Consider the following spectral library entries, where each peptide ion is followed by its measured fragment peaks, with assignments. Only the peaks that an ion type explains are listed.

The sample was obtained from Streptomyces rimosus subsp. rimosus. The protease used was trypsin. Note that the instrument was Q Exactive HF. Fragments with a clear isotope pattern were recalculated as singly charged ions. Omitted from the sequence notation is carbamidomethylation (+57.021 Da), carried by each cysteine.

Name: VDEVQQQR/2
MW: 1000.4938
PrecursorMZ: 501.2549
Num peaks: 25
72.082 100 Imm-V
84.045 5 Imm-E-H2O
101.071 9 Imm-Q
102.055 8 Imm-E
112.087 5 Imm-R-NH3
158.092 3 y1-NH3
175.119 28 y1
187.108 20 a2
201.124 6 internal EV-CO
211.108 4 internal EV-H2O
215.103 44 b2
229.119 2 internal EV
245.078 14 internal DE
286.154 4 y2-NH3
303.178 6 y2
326.136 3 b3-H2O
344.146 23 b3
414.212 4 y3-NH3
431.238 20 y3
542.269 8 y4-NH3
559.298 48 y4
658.365 29 y5
787.407 38 y6
885.406 5 y7-NH3
902.433 43 y7
Match confidence: confident, 99%

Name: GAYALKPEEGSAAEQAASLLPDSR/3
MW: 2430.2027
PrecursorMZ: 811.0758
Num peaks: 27
173.092 9 internal AE-CO
175.120 17 y1
201.088 12 internal AE
216.098 8 internal GSA
242.187 10 internal LK
262.152 96 y2
292.130 20 b3
329.147 9 internal AEQ
363.167 30 b4
448.257 11 a5
474.233 76 y4
476.252 29 b5
587.318 55 y5
700.402 34 y6
787.436 78 y7
858.471 100 y8
929.506 59 y9
1016.512 14 b10
1040.541 7 y10-NH3
1057.567 25 y10
1085.529 25 b22(2+)
1103.543 7 b11
1156.567 20 b12-H2O
1174.573 25 b12
1186.614 13 y11
1245.613 29 b13
1374.654 26 b14
Match confidence: confident, 99%

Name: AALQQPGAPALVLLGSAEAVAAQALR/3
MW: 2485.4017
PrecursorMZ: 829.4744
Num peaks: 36
175.120 19 y1
185.129 5 internal AL
201.088 5 internal AE
226.119 4 internal QP
242.151 13 internal LQ
256.166 8 b3
257.125 9 internal QQ
271.141 5 internal AAQ
282.182 6 internal PAL
288.204 7 y2
359.241 8 y3
367.195 4 b4-NH3
370.210 6 internal LQQ
381.252 6 internal PALV
384.225 12 b4
394.212 6 internal PGAPA
487.301 12 y4
494.338 5 internal PALVL
507.297 12 internal PGAPAL
512.285 24 b5
558.339 26 y5
629.375 41 y6
728.444 37 y7
737.396 28 b8
799.482 38 y8
905.485 28 b10
928.524 56 y9
999.563 25 y10
1018.573 53 b11
1086.594 30 y11
1117.642 58 b12
1125.605 4 y12-H2O
1143.616 100 y12
1230.723 23 b13
1256.701 27 y13
1369.783 15 y14
Match confidence: confident, 99%

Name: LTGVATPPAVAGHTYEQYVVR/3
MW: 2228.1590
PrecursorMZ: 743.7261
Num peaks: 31
169.098 2 internal PA
171.113 5 internal VA
175.120 10 y1
187.145 8 a2
197.129 5 b2-H2O
215.140 8 b2
228.135 3 internal GVA
242.151 3 internal AVA
254.151 9 b3-H2O
258.146 4 internal TGV
266.151 2 internal PPA
272.160 3 b3
274.189 3 y2
329.184 3 internal TGVA
343.235 5 a4
365.220 4 internal PPAV
371.231 5 b4
436.257 2 internal PPAVA
664.381 2 y5
956.486 4 y7
1057.535 8 y8
1194.590 3 y9
1251.614 10 y10
1322.651 16 y11
1421.723 6 y12
1492.766 3 y13
1589.810 29 y14
1668.862 6 y15-H2O
1686.864 100 y15
1787.912 9 y16
1840.935 4 y17-H2O
Match confidence: confident, 99%